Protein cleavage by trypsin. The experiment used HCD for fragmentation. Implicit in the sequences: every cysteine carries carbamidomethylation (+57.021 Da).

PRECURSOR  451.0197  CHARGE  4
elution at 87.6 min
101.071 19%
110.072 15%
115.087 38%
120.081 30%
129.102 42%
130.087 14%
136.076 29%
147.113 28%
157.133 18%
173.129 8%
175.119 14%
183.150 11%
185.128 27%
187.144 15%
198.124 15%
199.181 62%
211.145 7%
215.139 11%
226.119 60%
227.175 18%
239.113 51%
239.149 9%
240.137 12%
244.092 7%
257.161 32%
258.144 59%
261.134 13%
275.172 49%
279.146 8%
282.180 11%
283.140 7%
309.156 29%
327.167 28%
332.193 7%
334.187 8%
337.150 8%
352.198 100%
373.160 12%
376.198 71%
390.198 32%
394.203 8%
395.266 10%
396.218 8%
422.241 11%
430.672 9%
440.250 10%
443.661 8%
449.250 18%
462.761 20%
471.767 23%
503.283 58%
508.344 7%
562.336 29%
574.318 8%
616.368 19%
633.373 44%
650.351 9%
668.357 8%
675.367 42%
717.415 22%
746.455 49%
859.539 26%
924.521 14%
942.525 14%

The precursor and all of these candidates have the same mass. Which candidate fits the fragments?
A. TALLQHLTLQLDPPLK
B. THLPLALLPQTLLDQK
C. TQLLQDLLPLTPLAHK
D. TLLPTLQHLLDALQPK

B
b and y ions matched to peaks: 1 for A, 15 for B, 1 for C and 2 for D.

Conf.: 99%
Peaks accounted for:
147.113	y1
275.172	y2
390.198	y3
503.283	y4
616.368	y5
717.415	y6
942.525	y8
471.767	y8^2+
239.113	b2
352.198	b3
449.250	b4
562.336	b5
633.373	b6
746.455	b7
859.539	b8
129.102	y1-H2O
130.087	y1-NH3
257.161	y2-H2O
258.144	y2-NH3
924.521	y8-H2O
462.761	y8-H2O^2+
334.187	b3-H2O
157.133	int(LA-CO)
183.150	int(LP-CO)
185.128	int(LA)
187.144	int(TL-CO)
198.124	int(PQ-CO)
199.181	int(LL-CO)
211.145	int(LP)
215.139	int(TL)
226.119	int(PQ)
227.175	int(LL)
244.092	int(DQ)
282.180	int(PLA)
309.156	int(PQT-H2O)
327.167	int(PQT)
395.266	int(LPLA)
440.250	int(LPQT)
668.357	int(PQTLLD)
101.071	imm. Q
110.072	imm. H